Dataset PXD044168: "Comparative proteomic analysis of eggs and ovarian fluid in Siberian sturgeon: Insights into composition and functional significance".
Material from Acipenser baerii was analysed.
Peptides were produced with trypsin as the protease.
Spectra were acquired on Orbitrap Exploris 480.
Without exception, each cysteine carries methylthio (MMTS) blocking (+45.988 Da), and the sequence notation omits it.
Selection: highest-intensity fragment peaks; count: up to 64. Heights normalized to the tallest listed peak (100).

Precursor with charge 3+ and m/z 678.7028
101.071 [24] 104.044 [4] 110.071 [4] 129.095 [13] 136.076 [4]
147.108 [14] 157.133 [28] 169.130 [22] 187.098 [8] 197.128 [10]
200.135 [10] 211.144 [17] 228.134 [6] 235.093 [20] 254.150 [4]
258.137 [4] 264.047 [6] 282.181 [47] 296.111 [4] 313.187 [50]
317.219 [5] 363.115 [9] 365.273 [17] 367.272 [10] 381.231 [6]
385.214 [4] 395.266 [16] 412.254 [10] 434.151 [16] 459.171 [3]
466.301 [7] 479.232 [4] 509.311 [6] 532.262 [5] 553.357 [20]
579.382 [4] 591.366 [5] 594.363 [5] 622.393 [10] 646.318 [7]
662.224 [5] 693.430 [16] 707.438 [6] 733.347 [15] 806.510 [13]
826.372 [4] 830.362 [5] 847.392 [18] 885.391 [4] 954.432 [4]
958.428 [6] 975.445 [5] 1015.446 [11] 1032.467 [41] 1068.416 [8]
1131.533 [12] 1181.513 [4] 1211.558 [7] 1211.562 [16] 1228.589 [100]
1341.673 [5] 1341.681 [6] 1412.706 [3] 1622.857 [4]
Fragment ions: 646.32 = y5 | 733.35 = y6 +S | 847.39 = y7 +N | 975.45 = y8 +Q | 1032.47 = y9 +G | 1131.53 = y10 +V | 1228.59 = y11 +P | 1341.67 = y12 +L | 1412.71 = y13 +A | 1622.86 = y15 +PL | 313.19 = b3 +AIQ | 412.25 = b4 +V | 509.31 = b5 +P | 622.39 = b6 +L | 693.43 = b7 +A | 806.51 = b8 +L | 830.36 = y7-NH3 | 958.43 = y8-NH3 | 1015.45 = y9-NH3 | 1211.56 = y11-NH3 | 157.13 = a2 | 197.13 = int(VP) | 211.14 = int(PL) | 228.13 = int(QV) | 254.15 = int(PVG) | 282.18 = int(PLA) | 395.27 = int(PLAL) | 101.07 = immonium Q
Interpretation: AIQVPLALPVGQNSNEQQK [99%]
Modifications: none
Chemical formula: C88H148N26O29
Monoisotopic mass: 2033.0906 Da
Cleavages seen: 12 of 18
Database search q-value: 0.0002
Protein: Vitellogenin (EOD39_12989, A0A662YPP2)
Position in protein: 1327-1345
Measured neutral mass: 2033.087 Da